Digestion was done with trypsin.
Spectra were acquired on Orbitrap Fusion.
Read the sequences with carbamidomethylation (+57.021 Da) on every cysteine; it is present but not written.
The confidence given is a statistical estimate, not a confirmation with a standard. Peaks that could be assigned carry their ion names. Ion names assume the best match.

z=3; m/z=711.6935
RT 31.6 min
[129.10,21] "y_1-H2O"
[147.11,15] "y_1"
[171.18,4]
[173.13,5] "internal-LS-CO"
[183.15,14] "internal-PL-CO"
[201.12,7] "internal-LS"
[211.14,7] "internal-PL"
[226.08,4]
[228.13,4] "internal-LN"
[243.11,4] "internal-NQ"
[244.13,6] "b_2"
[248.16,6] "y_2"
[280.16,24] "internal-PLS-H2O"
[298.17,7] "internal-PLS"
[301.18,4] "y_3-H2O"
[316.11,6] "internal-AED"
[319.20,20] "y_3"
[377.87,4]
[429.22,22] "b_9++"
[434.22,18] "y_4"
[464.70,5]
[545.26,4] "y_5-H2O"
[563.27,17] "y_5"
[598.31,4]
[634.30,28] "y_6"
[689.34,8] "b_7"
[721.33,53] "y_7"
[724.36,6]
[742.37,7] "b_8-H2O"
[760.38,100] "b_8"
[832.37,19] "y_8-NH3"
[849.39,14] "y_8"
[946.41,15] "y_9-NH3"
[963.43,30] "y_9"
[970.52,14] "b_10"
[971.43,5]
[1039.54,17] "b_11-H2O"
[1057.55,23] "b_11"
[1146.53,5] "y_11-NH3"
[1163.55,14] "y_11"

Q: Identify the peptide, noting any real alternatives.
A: KDLSSTGAPLSLNQSAEDATK
Match confidence: 99%
Alternatives: -